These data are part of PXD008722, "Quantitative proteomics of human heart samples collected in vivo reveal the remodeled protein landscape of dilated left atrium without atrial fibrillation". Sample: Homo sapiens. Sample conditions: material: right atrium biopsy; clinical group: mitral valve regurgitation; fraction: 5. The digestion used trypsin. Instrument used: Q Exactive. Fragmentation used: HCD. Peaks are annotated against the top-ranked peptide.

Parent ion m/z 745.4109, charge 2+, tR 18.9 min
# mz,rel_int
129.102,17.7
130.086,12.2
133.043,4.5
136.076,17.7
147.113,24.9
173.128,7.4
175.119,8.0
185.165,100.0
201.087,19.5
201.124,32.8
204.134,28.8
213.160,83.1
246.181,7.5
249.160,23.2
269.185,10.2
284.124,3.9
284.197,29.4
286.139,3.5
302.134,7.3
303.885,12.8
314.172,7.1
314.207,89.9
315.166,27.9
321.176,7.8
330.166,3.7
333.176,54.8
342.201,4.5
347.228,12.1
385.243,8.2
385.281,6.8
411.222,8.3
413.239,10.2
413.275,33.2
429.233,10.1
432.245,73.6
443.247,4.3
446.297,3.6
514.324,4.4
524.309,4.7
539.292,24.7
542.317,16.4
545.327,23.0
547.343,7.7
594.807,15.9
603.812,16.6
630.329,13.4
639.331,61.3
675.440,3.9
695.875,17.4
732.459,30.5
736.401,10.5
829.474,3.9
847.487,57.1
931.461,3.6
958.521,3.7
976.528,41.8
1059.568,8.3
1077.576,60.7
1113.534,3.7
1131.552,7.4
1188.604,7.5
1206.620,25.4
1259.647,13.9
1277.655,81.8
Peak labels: y(1) at 147.113, y(2) at 246.181, y(3) at 347.228, y(4) at 446.297, y(5) at 547.343, y(6) at 675.440, y(7) at 732.459, y(8) at 847.487, y(9) at 976.528, y(10) at 1077.576, y(10)++ at 539.292, y(11) at 1206.620, y(11)++ at 603.812, y(12) at 1277.655, y(12)++ at 639.331, y(13)++ at 695.875, b(2) at 213.160, b(3) at 284.197, b(4) at 413.239, y(1)-H2O at 129.102, y(1)-NH3 at 130.086, y(8)-H2O at 829.474, y(9)-H2O at 958.521, y(10)-H2O at 1059.568, y(11)-H2O at 1188.604, y(11)-H2O++ at 594.807, y(12)-H2O at 1259.647, y(12)-H2O++ at 630.329, a(2) at 185.165, a(4) at 385.243, parent-H2O++ at 736.401, TV-CO internal at 173.128, AE internal at 201.087, TV internal at 201.124, AET-H2O internal at 284.124, AET internal at 302.134, IAE internal at 314.172
Proposed peptide: VIAETEN[Deamidated]GKTVTVK [0.99]
Mods: deamidation on N7 | Precursor error: +2.5 ppm | Bond coverage: 13 of 13 | Organism: Homo sapiens | Neutral mass: 1488.807 Da | Order taken from the database: none